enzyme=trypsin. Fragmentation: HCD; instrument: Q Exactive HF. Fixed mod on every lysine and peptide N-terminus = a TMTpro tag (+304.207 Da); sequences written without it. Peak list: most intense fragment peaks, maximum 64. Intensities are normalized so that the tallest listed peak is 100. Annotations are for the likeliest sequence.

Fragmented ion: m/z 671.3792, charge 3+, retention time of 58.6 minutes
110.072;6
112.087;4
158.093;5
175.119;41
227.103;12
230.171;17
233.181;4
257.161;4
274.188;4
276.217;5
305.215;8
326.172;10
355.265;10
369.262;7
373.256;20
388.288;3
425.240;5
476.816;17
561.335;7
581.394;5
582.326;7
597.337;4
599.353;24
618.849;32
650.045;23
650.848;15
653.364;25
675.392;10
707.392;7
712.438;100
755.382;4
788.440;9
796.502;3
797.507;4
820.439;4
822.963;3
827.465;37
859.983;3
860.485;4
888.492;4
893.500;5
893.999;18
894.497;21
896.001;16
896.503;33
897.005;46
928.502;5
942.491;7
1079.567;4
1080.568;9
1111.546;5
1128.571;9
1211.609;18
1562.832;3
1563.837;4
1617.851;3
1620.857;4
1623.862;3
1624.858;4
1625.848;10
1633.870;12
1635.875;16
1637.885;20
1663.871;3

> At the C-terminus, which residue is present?
R, arginine.

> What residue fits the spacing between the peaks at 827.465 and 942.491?
A gap of 115.026 fits aspartate (D), residue mass 115.027.

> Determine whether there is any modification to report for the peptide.
Modified: yes (oxidation on M2).

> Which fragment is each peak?
175.119 [y1 +R]; 274.188 [y2 +V]; 373.256 [y3 +V]; 599.353 [y5 +PE]; 712.438 [y6 +L]; 827.465 [y7 +D]; 942.491 [y8 +D]; 1128.571 [y9 +W]; 369.262 [b1^2 +K]; 650.848 [b5^2]; 707.392 [b6^2 +L]; 820.439 [b8^2 +PE]; 158.093 [y1-NH3]; 257.161 [y2-NH3]; 582.326 [y5-NH3]; 1111.546 [y9-NH3]; 1211.609 [y10-CH4SO]; 650.045 [p-CH4SO^3]; 326.172 [int DLP]; 425.240 [int PEVV]; 112.087 [R-NH3 immonium]; 305.215 [whole tag]

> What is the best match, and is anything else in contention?
KM(+15.99)WDDLPEVVR 99%